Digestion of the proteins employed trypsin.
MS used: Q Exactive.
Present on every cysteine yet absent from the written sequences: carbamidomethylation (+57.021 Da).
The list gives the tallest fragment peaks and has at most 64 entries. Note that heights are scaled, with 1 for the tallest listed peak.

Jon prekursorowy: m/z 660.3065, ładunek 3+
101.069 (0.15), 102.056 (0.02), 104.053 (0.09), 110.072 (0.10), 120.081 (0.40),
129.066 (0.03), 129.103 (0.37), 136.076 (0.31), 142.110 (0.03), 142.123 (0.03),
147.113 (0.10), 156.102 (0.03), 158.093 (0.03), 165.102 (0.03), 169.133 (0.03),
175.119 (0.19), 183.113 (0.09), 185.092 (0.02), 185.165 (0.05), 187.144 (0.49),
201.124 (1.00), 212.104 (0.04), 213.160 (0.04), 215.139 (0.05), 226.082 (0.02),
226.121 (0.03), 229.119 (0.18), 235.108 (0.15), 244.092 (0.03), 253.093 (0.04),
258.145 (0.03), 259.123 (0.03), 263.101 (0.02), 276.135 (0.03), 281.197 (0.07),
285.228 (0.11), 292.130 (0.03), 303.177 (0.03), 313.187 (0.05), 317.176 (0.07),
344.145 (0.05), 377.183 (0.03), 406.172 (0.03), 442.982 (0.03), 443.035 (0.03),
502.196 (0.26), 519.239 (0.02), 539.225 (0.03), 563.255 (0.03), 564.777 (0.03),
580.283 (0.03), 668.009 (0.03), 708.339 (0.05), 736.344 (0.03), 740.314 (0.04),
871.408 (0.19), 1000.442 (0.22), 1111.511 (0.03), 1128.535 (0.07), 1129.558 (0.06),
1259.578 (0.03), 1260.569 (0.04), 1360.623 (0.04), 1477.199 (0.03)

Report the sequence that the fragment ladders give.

The precursor is at m/z 660.3065, its charge is 3+, and its neutral mass is 1977.898 Da.

y series, C-terminal end first, starting from the mass of water plus a proton (19.018):
y1 175.119: +156.101 = R
y2 303.177: +128.058 = Q
y4 580.283: +277.106 = maybe N + Y; order not shown
y5 708.339: +128.056 = Q
y6 871.408: +163.069 = Y
y7 1000.442: +129.034 = E
y8 1128.535: +128.093 = K
y9 1259.578: +131.043 = M
y10 1360.623: +101.045 = T
The last y ion falls 618.28 short of MH+, which corresponds to a stretch of undetermined residues

b-ion ladder, read starting at the N-terminus, from a single proton (1.007):
b2 229.119: +228.112 = maybe D + L/I, or E + V, or M + P; order not shown
b3 344.145: +115.026 = D

Between the cleavages of b 344.145 and y 1360.623, by the precursor mass: 275.14 = maybe F + K, or F + Q, or K + M(+15.99); order not shown

The steps fix [228.112]D[275.14]TMKEYQ[277.106]QR, where a mass stands for residues that they leave open.

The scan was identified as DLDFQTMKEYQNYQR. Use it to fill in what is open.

DL weighs 228.111, for the gap of 228.112.
FQ weighs 275.127, for the gap of 275.14.
NY weighs 277.106, for the gap of 277.106.
Its calculated mass is 1977.889 Da, and the precursor gives 1977.898.

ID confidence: confident, 99%
Peak assignments:
102.06,imm(E)
104.05,imm(M)
120.08,imm(F)
136.08,imm(Y)
158.09,y1-NH3
175.12,y1
201.12,a2
229.12,b2
235.11,internal-DF-CO
258.15,internal-KE
263.10,internal-DF
276.14,internal-FQ
292.13,internal-YQ
303.18,y2
344.15,b3
377.18,internal-FQT
406.17,internal-YQN
563.26,y4-NH3
564.78,y8 2+
580.28,y4
708.34,y5
736.34,y11-NH3 2+
871.41,y6
1000.44,y7
1111.51,y8-NH3
1128.54,y8
1259.58,y9
1360.62,y10